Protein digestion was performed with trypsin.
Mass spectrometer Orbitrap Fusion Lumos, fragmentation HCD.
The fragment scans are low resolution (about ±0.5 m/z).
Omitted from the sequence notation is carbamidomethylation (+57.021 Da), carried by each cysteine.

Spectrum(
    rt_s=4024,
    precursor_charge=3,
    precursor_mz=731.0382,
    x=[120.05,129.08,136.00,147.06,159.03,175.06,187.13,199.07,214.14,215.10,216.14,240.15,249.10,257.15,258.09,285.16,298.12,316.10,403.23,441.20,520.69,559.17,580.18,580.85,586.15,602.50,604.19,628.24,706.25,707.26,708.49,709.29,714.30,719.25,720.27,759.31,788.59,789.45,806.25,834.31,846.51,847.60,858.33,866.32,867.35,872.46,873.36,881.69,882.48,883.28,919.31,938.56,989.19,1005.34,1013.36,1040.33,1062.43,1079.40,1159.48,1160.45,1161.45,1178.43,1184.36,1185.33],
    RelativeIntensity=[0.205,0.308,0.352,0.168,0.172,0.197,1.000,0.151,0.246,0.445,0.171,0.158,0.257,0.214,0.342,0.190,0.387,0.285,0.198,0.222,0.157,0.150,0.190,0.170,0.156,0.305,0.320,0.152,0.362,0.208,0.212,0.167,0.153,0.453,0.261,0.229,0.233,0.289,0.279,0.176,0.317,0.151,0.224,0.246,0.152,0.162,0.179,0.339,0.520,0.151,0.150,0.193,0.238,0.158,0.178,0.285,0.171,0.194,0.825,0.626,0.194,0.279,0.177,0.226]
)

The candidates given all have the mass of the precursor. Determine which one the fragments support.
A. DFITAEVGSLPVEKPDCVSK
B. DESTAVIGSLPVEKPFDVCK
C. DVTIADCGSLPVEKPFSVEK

C. How many b and y ions match? 4 for A, 2 for B and 15 for C.

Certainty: secure, 99%
Fragment assignments:
187.13  a2
1159.48  y10
1160.45  y10 iso1
215.10  b2
298.12  b3-H2O
706.25  y6
881.69  y16++
846.51  y15++
129.08  y1-H2O
316.10  b3
989.19  y18++
707.26  y6 iso1
120.05  immonium F
938.56  y17++
580.18  y10++
834.31  y7
1062.43  y9
147.06  y1
919.31  b9